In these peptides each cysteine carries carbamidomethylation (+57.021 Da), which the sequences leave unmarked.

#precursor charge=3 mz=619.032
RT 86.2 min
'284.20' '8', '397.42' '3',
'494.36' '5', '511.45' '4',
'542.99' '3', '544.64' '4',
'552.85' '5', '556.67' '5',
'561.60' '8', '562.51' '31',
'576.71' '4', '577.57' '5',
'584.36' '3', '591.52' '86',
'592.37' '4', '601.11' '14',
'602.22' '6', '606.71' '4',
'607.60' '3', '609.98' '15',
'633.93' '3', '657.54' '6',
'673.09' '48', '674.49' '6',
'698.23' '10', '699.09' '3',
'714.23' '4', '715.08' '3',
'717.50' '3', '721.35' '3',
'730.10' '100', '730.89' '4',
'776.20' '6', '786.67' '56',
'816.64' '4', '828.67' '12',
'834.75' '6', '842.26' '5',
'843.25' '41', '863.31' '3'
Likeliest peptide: AVLLNYPTNPTGVVLKR
Match probability: 90%
Mods: none
Elemental formula: C85H143N23O23
Explained intensity: 70%
Source protein: Aminotransferase (NWMN_0919, A0A0H3K7A7)
Position in protein: 163-179
Protein's organism: Staphylococcus aureus
Observed mass: 1854.074 Da
Fragment ions: 591.52 = y11++, 673.09 = y12++, 730.10 = y13++, 786.67 = y14++, 843.25 = y15++, 562.51 = y15+++, 284.20 = b3+, 397.42 = b4+, 511.45 = b5+, 674.49 = b6+

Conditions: The analysed material came from Staphylococcus aureus subsp. aureus str. Newman. Proteolysis: trypsin. How were the ions fragmented? By CID. Low-resolution MS/MS; allow 0.5 m/z on fragment masses.